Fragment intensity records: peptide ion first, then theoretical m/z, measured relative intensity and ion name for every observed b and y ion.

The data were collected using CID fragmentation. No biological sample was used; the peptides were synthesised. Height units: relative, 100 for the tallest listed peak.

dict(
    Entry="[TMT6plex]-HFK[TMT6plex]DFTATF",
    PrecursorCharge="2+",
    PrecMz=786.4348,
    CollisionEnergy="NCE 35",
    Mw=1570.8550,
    peak_list=[(493.795, 100.0, "b4++"), (653.371, 59.0, "b7++"), (703.895, 43.0, "b8++"), (617.853, 32.0, "b6++"), (567.329, 17.0, "b5++"), (1205.640, 13.0, "y8"), (986.582, 8.0, "b4"), (367.229, 7.0, "b1"), (1058.572, 7.0, "y7"), (603.324, 6.0, "y8++"), (514.298, 4.0, "b2"), (1133.651, 2.0, "b5"), (871.555, 1.0, "b3"), (1234.698, 1.0, "b6"), (1305.736, 1.0, "b7")]
)

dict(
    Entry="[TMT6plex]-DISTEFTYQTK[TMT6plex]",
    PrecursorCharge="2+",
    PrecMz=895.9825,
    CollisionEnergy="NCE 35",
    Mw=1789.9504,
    peak_list=[(1016.561, 100.0, "y6"), (775.404, 95.0, "b5"), (345.197, 76.0, "b1"), (1333.684, 74.0, "y9"), (869.493, 63.0, "y5"), (768.445, 59.0, "y4"), (922.472, 49.0, "b6"), (477.323, 48.0, "y2"), (1023.520, 42.0, "b7"), (458.281, 41.0, "b2"), (605.382, 39.0, "y3"), (1246.652, 37.0, "y8"), (1314.641, 37.0, "b9"), (1446.768, 36.0, "y10"), (376.276, 35.0, "y1"), (1145.604, 34.0, "y7"), (545.313, 32.0, "b3"), (646.361, 24.0, "b4"), (1186.583, 21.0, "b8"), (1415.689, 15.0, "b10"), (723.888, 1.0, "y10++")]
)

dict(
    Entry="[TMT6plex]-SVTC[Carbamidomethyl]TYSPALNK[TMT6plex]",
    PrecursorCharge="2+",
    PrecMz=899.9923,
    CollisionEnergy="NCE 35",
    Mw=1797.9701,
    peak_list=[(771.493, 100.0, "y5"), (1028.492, 72.0, "b7"), (858.525, 68.0, "y6"), (941.460, 43.0, "b6"), (1383.714, 35.0, "y10"), (1021.588, 34.0, "y7"), (778.397, 29.0, "b5"), (1122.636, 26.0, "y8"), (1282.666, 26.0, "y9"), (490.319, 25.0, "y2"), (1309.666, 22.0, "b10"), (416.271, 19.0, "b2"), (677.349, 19.0, "b4"), (603.403, 18.0, "y3"), (1196.582, 17.0, "b9"), (1423.709, 17.0, "b11"), (376.276, 16.0, "y1"), (517.318, 16.0, "b3"), (317.202, 13.0, "b1"), (1482.782, 11.0, "y11"), (674.440, 8.0, "y4"), (692.361, 1.0, "y10++"), (1125.545, 1.0, "b8")]
)